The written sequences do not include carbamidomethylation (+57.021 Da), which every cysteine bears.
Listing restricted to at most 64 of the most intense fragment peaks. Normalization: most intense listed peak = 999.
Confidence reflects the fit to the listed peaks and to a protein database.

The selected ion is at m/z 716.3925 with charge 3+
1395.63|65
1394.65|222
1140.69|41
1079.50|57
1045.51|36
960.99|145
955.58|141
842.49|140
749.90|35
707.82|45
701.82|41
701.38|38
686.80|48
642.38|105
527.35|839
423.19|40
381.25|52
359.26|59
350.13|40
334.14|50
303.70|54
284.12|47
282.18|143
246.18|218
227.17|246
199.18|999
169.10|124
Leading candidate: LISTYADENGKLTVDPAIVK (90%)
Molecular formula: C96H159N23O32
Explained intensity: 83%
Bonds covered: 9 of 19
Source protein: Glutamine--fructose-6-phosphate aminotransferase [isomerizing] (glmS, A0AAX1K3J4)
Precursor neutral mass: 2146.156 Da
Order taken from the database: S3-A6, D7-N9, G10-K11, T13-V14, P16-A17, V19-K20
Marked peaks:
ion	m/z
int(PA)	169.10
a2	199.18
b2	227.17
y2	246.18
int(PAI)	282.18
int(DPA)	284.12
int(YAD)	350.13
y3	359.26
int(PAIV)	381.25
y5	527.35
y6	642.38
y14++	749.90
y8	842.49
y9	955.58
y18++	960.99
y11	1140.69

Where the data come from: Sample origin: Streptococcus mutans serotype C. Experimental condition: material: cytoplasmic membrane; medium: Terleckyj defined medium; genotype: srtA deletion. Proteins were subjected to digestion with trypsin. The mass spectrometer used for acquisition was Q Exactive HF.